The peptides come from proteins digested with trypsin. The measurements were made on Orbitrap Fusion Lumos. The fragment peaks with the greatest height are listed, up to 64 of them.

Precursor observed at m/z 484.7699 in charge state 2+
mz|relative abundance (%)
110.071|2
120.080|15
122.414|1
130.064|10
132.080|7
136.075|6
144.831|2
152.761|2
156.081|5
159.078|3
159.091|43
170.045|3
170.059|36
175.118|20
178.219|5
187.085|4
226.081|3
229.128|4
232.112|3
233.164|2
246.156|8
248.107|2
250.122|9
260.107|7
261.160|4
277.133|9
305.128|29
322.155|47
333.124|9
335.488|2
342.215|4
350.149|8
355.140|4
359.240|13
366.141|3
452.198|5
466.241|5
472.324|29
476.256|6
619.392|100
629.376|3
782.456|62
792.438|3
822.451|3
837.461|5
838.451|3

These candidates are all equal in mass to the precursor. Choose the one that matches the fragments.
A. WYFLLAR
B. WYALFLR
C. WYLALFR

Which one? A, WYFLLAR.

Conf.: very high, 99%
Fragment annotation:
619.392 y5
782.456 y6
322.155 a2
159.091 imm(W)
472.324 y4
175.118 y1
120.080 imm(F)
359.240 y3
350.149 b2
246.156 y2
476.256 prec-NH3^2+
136.075 imm(Y)
229.128 y2-NH3
261.160 int FL
342.215 y3-NH3
233.164 int FL-CO